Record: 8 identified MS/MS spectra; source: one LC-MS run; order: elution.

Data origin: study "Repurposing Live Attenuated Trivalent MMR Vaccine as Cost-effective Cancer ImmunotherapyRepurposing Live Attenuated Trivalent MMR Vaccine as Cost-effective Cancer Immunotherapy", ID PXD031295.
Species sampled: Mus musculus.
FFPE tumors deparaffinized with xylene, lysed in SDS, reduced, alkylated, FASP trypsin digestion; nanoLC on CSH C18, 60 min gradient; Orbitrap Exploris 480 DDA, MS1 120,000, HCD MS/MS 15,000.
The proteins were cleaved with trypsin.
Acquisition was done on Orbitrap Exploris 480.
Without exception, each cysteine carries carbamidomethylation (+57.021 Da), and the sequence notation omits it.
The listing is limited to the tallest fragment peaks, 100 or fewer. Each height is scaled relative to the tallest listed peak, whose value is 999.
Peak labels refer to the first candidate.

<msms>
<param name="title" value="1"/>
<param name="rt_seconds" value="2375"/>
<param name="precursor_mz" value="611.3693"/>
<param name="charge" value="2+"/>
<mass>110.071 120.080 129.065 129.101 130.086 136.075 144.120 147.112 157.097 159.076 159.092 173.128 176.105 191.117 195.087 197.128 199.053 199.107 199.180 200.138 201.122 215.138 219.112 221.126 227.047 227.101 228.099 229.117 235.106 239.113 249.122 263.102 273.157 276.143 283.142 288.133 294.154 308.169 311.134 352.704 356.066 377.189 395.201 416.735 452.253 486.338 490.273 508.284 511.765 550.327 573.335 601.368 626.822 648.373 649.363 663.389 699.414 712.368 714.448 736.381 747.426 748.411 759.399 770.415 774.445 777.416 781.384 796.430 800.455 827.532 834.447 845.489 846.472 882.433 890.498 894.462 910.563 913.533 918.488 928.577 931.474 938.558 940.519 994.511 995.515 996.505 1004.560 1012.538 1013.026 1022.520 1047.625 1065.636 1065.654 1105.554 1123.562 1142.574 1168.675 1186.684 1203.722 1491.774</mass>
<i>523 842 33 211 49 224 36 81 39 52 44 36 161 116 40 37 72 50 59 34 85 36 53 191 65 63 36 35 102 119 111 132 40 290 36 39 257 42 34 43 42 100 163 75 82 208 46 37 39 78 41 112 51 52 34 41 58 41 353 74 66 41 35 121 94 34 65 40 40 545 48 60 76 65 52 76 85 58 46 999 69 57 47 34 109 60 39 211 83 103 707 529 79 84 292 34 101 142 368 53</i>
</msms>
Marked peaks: y4 (486.338); y5 +D (601.368); y6 +L (714.448); y7 +L (827.532); y8 +T (928.577); y9 +H (1065.636); b2 +GV (157.097); b3 +H (294.154); b4 +T (395.201); b5 +L (508.284); b10 (1047.625); y8-H2O (910.563); b3-H2O (276.143); b4-H2O (377.189); b5-H2O (490.273); a2 (129.101); TL-H2O internal (197.128); LD-CO internal (201.122); TL internal (215.138); LD internal (229.117); HT internal (239.113); Imm-H (110.071)
Peptide call: GVHTLLDLVVR
Confidence: very high, 99%
Monoisotopic mass: 1220.7241 Da | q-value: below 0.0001 | Protein: Exosome complex component RRP41 (Exosc4, Q921I9) | Species: Mus musculus | Order not shown by the fragments: G1-V2, L8-V10

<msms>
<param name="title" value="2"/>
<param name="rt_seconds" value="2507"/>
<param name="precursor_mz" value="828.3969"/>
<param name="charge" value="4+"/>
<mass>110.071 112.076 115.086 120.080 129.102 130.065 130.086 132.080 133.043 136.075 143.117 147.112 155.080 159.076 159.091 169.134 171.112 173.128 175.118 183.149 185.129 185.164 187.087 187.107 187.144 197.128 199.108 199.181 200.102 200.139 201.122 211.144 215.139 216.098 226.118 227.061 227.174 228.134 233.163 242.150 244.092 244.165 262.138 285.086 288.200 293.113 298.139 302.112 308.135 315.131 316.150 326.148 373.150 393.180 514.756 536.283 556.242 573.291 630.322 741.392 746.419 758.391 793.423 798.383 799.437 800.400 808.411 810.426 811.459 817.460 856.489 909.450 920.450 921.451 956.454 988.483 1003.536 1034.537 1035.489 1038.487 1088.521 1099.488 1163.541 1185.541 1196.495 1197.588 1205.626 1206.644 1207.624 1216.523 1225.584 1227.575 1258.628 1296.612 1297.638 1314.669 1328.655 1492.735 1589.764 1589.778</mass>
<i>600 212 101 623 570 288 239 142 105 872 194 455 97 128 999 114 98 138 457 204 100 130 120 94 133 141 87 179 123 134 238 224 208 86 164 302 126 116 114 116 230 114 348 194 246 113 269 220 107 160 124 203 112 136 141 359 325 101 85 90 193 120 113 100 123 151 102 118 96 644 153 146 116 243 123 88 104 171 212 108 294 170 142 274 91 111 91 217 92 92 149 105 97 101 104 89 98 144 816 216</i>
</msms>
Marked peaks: y1 +K (147.112); y2 +D (262.138); y3 +M (393.180); y4 +Y (556.242); y9 (1088.521); y10 +H (1225.584); y11 +A (1296.612); y13 +PV (1492.735); y14 +P (1589.778); b3 +TSH (326.148); b5 +PL (536.283); b7 +PL (746.419); b8 +A (817.460); b9 +W (1003.536); y1-H2O (129.102); y1-NH3 (130.086); b3-H2O (308.135); b8-H2O (799.437); b12-H2O (1258.628); AQD internal (315.131); AWD internal (373.150); Imm-H (110.071); Imm-Y (136.075); Imm-W (159.091)
Peptide call: TSHPLPLAWDASAQDMPPVAHGAQYIYMDK
Confidence: high, 90%
Monoisotopic mass: 3309.5587 Da | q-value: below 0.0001 | Protein: Z-DNA-binding protein 1 (Zbp1, Q9QY24) | Species: Mus musculus | Order not shown by the fragments: T1-H3, P4-L5, P6-L7, D10-M16, P18-V19, G22-I26

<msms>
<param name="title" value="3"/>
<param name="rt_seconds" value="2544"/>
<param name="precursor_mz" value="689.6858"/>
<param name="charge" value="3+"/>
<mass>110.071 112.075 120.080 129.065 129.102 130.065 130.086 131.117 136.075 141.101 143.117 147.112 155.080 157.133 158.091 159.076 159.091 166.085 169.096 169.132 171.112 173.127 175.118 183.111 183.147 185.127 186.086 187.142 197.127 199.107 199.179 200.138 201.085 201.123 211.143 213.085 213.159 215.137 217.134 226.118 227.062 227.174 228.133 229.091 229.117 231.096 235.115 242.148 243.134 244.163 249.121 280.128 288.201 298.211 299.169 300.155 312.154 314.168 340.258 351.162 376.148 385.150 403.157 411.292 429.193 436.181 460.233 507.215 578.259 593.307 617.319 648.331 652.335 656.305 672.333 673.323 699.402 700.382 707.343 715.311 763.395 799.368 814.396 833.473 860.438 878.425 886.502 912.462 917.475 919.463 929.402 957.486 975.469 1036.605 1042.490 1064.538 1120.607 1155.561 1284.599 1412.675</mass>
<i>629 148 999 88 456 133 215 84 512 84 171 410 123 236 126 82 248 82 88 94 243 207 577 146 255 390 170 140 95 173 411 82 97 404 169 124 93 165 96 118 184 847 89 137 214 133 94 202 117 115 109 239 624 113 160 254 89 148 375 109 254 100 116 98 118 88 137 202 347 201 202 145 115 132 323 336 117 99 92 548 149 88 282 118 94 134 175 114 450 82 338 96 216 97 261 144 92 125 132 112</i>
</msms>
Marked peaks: y1 +K (147.112); y3 +CE (436.181); y4 +A (507.215); y5 +A (578.259); y6 +H (715.311); y7 +V (814.396); y8 +D (929.402); y9 +L (1042.490); y10 +L (1155.561); y11 +E (1284.599); y12 +Q (1412.675); y13++ +L (763.395); y15++ +ET (878.425); b2 +LP (211.143); b8 (912.462); y1-H2O (129.102); y1-NH3 (130.086); y2-NH3++ (130.065); b10-H2O (1120.607); a2 (183.147); PTET internal (429.193); Imm-H (110.071)
Peptide call: LPTETLQELLDVHAACEK
Confidence: very high, 99%
Monoisotopic mass: 2066.0354 Da | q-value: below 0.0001 | Order not shown by the fragments: L1-P2, E4-T5, C16-E17

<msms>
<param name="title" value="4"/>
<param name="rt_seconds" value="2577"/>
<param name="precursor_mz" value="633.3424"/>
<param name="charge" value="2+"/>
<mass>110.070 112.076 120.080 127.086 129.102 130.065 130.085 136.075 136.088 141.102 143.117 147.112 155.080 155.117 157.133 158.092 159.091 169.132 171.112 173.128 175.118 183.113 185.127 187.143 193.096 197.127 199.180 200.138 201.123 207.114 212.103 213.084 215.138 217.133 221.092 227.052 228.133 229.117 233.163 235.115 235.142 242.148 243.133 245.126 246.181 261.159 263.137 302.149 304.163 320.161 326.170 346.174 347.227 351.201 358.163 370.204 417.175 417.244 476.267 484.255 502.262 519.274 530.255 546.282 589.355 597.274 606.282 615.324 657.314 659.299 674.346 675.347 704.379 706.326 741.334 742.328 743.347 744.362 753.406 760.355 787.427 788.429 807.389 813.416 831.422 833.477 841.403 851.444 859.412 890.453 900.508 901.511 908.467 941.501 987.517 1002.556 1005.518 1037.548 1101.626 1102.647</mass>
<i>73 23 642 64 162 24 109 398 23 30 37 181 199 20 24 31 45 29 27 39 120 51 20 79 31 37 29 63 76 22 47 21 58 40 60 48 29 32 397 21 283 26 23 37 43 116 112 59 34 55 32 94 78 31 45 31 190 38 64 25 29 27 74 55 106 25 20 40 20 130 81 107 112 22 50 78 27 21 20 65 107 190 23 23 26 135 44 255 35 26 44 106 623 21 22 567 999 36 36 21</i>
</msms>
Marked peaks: y1 +K (147.112); y2 +V (246.181); y3 +T (347.227); y4 +E (476.267); y5 +L (589.355); y6 +D (704.379); y7 +F (851.444); y8 +G (908.467); y9 +P (1005.518); b2 +LF (261.159); y1-H2O (129.102); y1-NH3 (130.085); y8-H2O (890.453); y9-H2O (987.517); a2 (233.163); PG-CO internal (127.086); PG internal (155.080); TV-CO internal (173.128); TV-H2O internal (183.113); TV internal (201.123); LE-CO internal (215.138); FP-CO internal (217.133); DL internal (229.117); LE internal (243.133); FP internal (245.126); FPG internal (302.149); PGFD internal (417.175); PGFDL internal (530.255); PGFDLE internal (659.299); Imm-F (120.080)
Peptide call: LFPGFDLETVK
Confidence: very high, 99%
Monoisotopic mass: 1264.6703 Da | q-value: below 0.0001 | Protein: Asparagine synthetase [glutamine-hydrolyzing] (Asns, Q61024) | Species: Mus musculus | Order not shown by the fragments: L1-F2

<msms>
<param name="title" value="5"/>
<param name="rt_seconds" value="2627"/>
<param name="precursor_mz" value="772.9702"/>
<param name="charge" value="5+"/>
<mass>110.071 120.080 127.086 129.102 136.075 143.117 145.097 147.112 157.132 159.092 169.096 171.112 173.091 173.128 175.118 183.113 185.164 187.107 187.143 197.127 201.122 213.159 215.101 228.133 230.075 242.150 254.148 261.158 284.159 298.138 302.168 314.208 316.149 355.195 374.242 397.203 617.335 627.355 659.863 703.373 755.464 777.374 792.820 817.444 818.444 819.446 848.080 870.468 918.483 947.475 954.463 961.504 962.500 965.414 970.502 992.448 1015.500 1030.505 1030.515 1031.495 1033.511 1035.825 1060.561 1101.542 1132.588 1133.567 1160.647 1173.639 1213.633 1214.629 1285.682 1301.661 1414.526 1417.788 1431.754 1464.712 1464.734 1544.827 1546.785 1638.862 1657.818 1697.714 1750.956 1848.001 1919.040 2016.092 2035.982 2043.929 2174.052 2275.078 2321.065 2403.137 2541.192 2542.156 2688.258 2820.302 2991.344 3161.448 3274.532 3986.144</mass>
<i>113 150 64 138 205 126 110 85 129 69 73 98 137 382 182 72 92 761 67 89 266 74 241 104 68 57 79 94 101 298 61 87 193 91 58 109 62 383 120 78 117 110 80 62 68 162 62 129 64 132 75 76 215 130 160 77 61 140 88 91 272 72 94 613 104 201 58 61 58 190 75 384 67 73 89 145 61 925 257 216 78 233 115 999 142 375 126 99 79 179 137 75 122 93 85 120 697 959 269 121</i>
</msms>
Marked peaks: y1 +R (175.118); y5 (627.355); y6 +K (755.464); y7 +D (870.468); y8 +C (1030.515); y9 +A (1101.542); y10 +I (1214.629); y11 +S (1301.661); y12 +Y (1464.734); y16++ (954.463); y18 +HE (2174.052); y19 +T (2275.078); y21 +HE (2541.192); y22 +F (2688.258); y27 (3161.448); y28 +I (3274.532); b2 +DV (215.101); b3 +T (316.149); b27 (2991.344); b3-H2O (298.138); b4-H2O (397.203); b23-H2O (2542.156); a2 (187.107); GIG internal (228.133); AIG internal (242.150); TVT-H2O internal (284.159); TVT internal (302.168); Imm-H (110.071); Imm-F (120.080); Imm-Y (136.075)
Peptide call: DVTVTAIGIGDMFHETHESENLYSIACDKPQQVR
Confidence: very high, 99%
Monoisotopic mass: 3859.8145 Da | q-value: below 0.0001 | Protein: Collagen alpha-2(VI) chain (Col6a2, Q02788) | Species: Mus musculus | Order not shown by the fragments: D1-V2, V4-A6, G8-M12, H14-E15, H17-E18, S19-L22, P30-V33

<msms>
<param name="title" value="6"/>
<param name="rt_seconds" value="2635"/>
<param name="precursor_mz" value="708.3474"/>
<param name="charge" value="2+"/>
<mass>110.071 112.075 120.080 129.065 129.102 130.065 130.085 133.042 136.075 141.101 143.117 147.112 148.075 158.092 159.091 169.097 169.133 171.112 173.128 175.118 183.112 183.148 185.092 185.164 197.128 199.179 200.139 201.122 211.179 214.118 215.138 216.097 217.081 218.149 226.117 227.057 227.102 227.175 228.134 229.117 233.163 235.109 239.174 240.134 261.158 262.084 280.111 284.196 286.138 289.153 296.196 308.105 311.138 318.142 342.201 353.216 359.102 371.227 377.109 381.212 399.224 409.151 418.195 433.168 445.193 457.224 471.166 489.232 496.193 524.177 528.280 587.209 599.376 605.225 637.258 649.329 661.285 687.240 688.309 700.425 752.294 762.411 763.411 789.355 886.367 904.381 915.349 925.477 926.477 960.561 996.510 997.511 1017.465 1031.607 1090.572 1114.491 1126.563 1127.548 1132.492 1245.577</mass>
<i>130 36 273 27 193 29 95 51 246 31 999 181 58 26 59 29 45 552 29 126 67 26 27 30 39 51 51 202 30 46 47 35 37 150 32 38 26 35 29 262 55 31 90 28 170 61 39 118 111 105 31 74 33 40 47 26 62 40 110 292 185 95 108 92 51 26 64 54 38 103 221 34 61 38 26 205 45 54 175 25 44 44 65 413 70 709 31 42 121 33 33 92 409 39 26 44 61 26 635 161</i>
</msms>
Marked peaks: y1 +K (147.112); y2 +A (218.149); y3 +Y (381.212); y4 +F (528.280); y5 +C (688.309); y6 +T (789.355); y7 +D (904.381); y8 +I (1017.465); y9 +D (1132.492); y10 +L (1245.577); b2 +GL (171.112); b3 +L (284.196); b4 +D (399.224); y1-H2O (129.102); y1-NH3 (130.085); y2-H2O (200.139); y2-NH3 (201.122); y7-H2O (886.367); y9-H2O (1114.491); a2 (143.117); a4 (371.227); LL-CO internal (199.179); DT internal (217.081); LL internal (227.175); LD internal (229.117); YA internal (235.109); TC internal (262.084); CF-CO internal (280.111); CF internal (308.105); FY internal (311.138); LLD internal (342.201); DTC-H2O internal (359.102); DTC internal (377.109); TCF internal (409.151); DIDT internal (445.193); LDID internal (457.224); CFY internal (471.166); DTCF internal (524.177); Imm-F (120.080); Imm-C(cam) (133.042); Imm-Y (136.075)
Peptide call: GLLDIDTCFYAK
Confidence: very high, 99%
Monoisotopic mass: 1414.6803 Da | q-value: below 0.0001 | Protein: Polyunsaturated fatty acid lipoxygenase ALOX15 (Alox15, P39654) | Species: Mus musculus | Order not shown by the fragments: G1-L2

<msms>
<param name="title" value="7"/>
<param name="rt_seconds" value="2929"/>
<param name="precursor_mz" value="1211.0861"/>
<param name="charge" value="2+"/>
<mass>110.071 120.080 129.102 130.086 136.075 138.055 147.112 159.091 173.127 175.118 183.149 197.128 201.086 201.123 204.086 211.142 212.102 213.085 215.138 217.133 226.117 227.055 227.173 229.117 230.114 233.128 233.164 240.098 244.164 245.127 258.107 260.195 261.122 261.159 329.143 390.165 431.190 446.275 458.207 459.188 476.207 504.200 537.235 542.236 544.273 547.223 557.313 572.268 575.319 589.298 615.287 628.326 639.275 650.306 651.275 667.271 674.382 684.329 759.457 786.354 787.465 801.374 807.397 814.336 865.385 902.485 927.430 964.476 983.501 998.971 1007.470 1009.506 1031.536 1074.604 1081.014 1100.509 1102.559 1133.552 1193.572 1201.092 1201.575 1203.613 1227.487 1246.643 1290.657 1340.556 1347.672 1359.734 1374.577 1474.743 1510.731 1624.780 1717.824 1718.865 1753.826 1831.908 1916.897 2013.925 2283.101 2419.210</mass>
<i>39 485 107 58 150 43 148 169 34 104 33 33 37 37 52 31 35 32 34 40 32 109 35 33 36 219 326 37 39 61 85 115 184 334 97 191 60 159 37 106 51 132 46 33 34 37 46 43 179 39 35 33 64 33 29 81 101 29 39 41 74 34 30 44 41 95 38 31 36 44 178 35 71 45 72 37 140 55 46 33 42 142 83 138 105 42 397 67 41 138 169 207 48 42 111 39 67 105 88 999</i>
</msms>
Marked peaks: y1 +K (147.112); y2 +L (260.195); y3 +W (446.275); y4 +E (575.319); y5 +V (674.382); y6 +I (787.465); y7 +D (902.485); y8 +E (1031.536); y9 +A (1102.559); y10 +T (1203.613); y11 +S (1290.657); y12 +G (1347.672); y13 +Y (1510.731); y14 +N (1624.780); y15 +E (1753.826); y16 +Y (1916.897); y17 +P (2013.925); y17++ (1007.470); y18++ +F (1081.014); b2 +FL (261.159); y1-H2O (129.102); y1-NH3 (130.086); y4-H2O (557.313); y17-NH3++ (998.971); a2 (233.164); AE internal (201.086); DI-CO internal (201.123); FP-CO internal (217.133); DI internal (229.117); PY-CO internal (233.128); FP internal (245.127); PY internal (261.122); PYE internal (390.165); FPYE internal (537.235); PYENY internal (667.271); Imm-F (120.080); Imm-Y (136.075); Imm-W (159.091)
Peptide call: FLFPYENYGSTAEDIVEWLK
Confidence: very high, 99%
Monoisotopic mass: 2420.1576 Da | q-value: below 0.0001 | Protein: Protein disulfide-isomerase A5 (Pdia5, Q921X9) | Species: Mus musculus | Order not shown by the fragments: F1-L2

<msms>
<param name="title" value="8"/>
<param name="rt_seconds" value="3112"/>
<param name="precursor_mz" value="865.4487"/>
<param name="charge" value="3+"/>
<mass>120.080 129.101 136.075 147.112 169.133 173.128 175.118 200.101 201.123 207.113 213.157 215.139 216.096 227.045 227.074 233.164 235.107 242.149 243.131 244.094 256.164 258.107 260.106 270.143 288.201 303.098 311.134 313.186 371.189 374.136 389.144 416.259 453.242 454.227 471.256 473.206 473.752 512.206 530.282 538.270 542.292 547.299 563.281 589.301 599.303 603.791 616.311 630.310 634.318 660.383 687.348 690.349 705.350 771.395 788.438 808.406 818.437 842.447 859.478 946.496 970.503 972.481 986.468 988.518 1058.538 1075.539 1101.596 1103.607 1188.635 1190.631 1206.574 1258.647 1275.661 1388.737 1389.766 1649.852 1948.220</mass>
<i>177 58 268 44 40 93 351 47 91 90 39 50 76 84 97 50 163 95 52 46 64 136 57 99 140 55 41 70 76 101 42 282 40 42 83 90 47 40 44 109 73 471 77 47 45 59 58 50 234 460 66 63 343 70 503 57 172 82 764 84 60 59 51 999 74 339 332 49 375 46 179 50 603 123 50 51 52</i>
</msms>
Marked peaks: y1 +R (175.118); y2 +I (288.201); y3 +Q (416.259); y4 +M (547.299); y5 +L (660.383); y6 +Q (788.438); y7 +A (859.478); y8 +E (988.518); y9 +L (1101.596); y10 +S (1188.635); y11 +S (1275.661); y12 +L (1388.737); b2 +YA (235.107); b5 +SQL (563.281); b6 +A (634.318); b7 +A (705.350); b8 +I (818.437); b9 +Q (946.496); b10 +E (1075.539); b11 +M (1206.574); y7-NH3 (842.447); y8-H2O (970.503); y11-NH3 (1258.647); b6-H2O (616.311); b7-H2O (687.348); a2 (207.113); LS-CO internal (173.128); AQ internal (200.101); LS internal (201.123); LE-CO internal (215.139); SQ internal (216.096); QL internal (242.149); LE internal (243.131); LAA internal (256.164); QE internal (258.107); MQ internal (260.106); QLA internal (313.186); IQE internal (371.189); QEM internal (389.144); Imm-Y (136.075)
Peptide call: YASQLAAIQEMLSSLEAQLMQIR
Confidence: very high, 99%
Monoisotopic mass: 2593.3244 Da | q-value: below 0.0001 | Protein: Keratin, type I cytoskeletal 20 (Krt20, Q9D312) | Species: Mus musculus | Order not shown by the fragments: Y1-A2, S3-L5